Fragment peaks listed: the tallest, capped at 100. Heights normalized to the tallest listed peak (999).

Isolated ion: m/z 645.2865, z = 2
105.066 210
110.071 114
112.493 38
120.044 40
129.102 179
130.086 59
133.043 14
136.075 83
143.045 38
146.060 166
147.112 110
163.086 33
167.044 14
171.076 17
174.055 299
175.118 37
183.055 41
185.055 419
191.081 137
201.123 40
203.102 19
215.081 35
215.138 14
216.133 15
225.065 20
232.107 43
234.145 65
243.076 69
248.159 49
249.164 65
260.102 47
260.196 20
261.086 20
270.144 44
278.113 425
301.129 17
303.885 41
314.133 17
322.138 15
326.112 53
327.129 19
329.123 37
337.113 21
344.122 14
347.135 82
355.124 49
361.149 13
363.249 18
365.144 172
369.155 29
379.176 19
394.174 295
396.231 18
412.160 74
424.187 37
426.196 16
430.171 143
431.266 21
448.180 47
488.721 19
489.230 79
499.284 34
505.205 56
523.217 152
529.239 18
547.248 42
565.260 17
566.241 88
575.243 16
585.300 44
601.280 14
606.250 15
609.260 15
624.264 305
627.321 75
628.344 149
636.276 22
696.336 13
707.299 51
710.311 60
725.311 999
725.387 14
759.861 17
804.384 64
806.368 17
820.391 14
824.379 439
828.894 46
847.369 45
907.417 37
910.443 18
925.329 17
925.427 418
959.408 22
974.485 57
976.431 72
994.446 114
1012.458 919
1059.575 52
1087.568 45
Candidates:
  SW[+3.9949]STVTTEC[+57.0215]SK (probable)
Mods: oxidation to kynurenine on W2 and carbamidomethylation on C9
Error: -1.6 ppm
Bond coverage: 9 of 10
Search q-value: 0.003
Precursor neutral mass: 1288.558 Da
Order taken from the database: S1-W2
Peak labels:
725.311 → y6
1012.458 → y9
824.379 → y7
278.113 → b2
925.427 → y8
624.264 → y5
394.174 → y3
129.102 → y1-H2O
365.144 → b3
523.217 → y4
994.446 → y9-H2O
147.112 → y1
347.135 → b3-H2O
234.145 → y2
130.086 → y1-NH3
505.205 → y4-H2O
707.299 → y6-H2O
448.180 → b4-H2O
260.102 → b2-H2O
547.248 → b5-H2O
201.123 → TV internal
907.417 → y8-H2O
636.276 → prec-H2O^2+
203.102 → TT internal
565.260 → b5
806.368 → y7-H2O
606.250 → y5-H2O
216.133 → y2-H2O
133.043 → imm C(cam)

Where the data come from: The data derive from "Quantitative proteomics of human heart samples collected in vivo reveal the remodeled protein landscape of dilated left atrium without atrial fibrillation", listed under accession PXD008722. Species: Homo sapiens. Conditions of this sample: material: right atrium biopsy; clinical group: mitral valve regurgitation; fraction: 12. Digestion: trypsin. Instrument used: Q Exactive. Fragmentation used: HCD.